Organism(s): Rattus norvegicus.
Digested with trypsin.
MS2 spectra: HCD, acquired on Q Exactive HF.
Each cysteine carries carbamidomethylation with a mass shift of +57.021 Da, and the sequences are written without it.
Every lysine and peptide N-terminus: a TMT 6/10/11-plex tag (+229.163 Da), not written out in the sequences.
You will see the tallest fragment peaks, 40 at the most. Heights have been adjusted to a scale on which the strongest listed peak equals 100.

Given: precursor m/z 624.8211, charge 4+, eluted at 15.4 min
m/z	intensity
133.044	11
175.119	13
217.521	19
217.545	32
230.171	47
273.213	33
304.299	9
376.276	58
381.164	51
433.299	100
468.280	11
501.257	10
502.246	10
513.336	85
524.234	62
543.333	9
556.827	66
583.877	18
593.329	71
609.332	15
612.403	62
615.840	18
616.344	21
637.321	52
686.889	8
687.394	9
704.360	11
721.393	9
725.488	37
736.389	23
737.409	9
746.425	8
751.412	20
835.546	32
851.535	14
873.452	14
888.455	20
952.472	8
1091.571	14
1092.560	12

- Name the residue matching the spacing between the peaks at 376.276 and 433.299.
  The residue mass of glycine (G) is 57.021, which matches the gap of 57.023.

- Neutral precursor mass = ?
  2495.255 Da [(m/z − 1.00728) × 4].

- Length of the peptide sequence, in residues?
  15 residues.

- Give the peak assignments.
  * 433.299 = y2
* 593.329 = y3
* 556.827 = b6++
* 376.276 = y1
* 230.171 = cleaved tag
* 888.455 = b11++
* 751.412 = b9++
* 704.360 = y4-NH3
* 133.044 = imm(C(cam))
* 468.280 = b2
* 721.393 = y4
* 687.394 = b8++ M+1
* 686.889 = b8++
* 952.472 = b12++

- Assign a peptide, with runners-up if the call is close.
  - THTGEKPYECNQCGK - 0.99

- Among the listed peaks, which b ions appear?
  b2, b6, b8, b9, b11 and b12.

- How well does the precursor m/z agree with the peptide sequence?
  Error in ppm: +1.9 (calculated m/z 624.8199).